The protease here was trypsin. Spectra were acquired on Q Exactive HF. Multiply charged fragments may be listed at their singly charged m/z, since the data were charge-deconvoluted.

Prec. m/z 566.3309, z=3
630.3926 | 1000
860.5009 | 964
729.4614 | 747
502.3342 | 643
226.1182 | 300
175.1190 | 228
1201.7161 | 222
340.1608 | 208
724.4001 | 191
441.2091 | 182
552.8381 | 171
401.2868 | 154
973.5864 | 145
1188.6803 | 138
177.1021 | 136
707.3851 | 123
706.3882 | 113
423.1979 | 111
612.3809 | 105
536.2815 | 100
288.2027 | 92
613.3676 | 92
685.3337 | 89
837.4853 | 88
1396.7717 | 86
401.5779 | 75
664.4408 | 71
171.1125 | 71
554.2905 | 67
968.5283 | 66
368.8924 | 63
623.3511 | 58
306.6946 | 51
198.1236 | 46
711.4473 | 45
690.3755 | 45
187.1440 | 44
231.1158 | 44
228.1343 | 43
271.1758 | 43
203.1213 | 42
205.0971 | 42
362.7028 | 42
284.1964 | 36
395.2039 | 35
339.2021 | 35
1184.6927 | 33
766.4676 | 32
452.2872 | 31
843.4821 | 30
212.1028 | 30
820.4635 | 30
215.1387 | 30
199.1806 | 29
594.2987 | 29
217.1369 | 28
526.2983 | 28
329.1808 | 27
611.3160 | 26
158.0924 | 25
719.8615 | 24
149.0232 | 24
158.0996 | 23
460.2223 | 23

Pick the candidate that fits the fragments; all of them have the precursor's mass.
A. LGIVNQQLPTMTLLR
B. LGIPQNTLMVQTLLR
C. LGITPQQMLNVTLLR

Answer: B
Count of matched b and y ions: 7 for A, 15 for B and 7 for C.

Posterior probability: 99%
Peak annotations:
158.0924	y1-NH3
171.1125	b2
175.1190	y1
187.1440	int TL-CO
198.1236	int PQ-CO
203.1213	int MV-CO
215.1387	int TL
226.1182	int PQ
228.1343	int VQ
231.1158	int MV
271.1758	y2-NH3
284.1964	b3
288.2027	y2
306.6946	y5-H2O++
329.1808	int NTL
339.2021	int IPQ
340.1608	int PQN
401.2868	y3
441.2091	int PQNT
460.2223	int NTLM
502.3342	y4
554.2905	int PQNTL
612.3809	y5-H2O
613.3676	y5-NH3
623.3511	b6
630.3926	y5
685.3337	int PQNTLM
706.3882	b7-H2O
711.4473	y6-H2O
724.4001	b7
729.4614	y6
820.4635	b8-NH3
837.4853	b8
843.4821	y7-NH3
860.5009	y7
968.5283	b9
973.5864	y8
1188.6803	y10
1396.7717	y12-NH3